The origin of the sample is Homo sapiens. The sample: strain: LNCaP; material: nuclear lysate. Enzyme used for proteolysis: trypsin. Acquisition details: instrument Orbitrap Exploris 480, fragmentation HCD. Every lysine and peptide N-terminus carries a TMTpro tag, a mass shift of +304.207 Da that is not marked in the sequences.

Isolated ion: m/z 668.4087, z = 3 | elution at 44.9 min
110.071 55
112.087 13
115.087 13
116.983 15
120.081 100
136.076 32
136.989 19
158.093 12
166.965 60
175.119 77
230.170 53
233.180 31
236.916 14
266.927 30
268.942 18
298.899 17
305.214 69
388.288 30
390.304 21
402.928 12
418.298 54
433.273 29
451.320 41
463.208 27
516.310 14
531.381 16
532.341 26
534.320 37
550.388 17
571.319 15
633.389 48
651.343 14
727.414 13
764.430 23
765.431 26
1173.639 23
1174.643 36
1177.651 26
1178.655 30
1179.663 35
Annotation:
451.320,y1 +K
550.388,y2 +V
418.298,b1 +I
727.414,b7^2
390.304,a1
305.214,intact tag
Matches: {"IMKLDEDVK": "90%"}
Modified residues: only the fixed ones
Chemical formula: C71[13C]21H158N14[15N]6O25S
Calculated monoisotopic mass: 2002.1954 Da
Precursor error: +4.4 ppm
Bond coverage: 3 of 8
Protein: Nuclear transcription factor Y subunit gamma (NFYC, Q13952)
Position in protein: 51-59
Measured neutral mass: 2002.204 Da
Order not shown by the fragments: M2-D7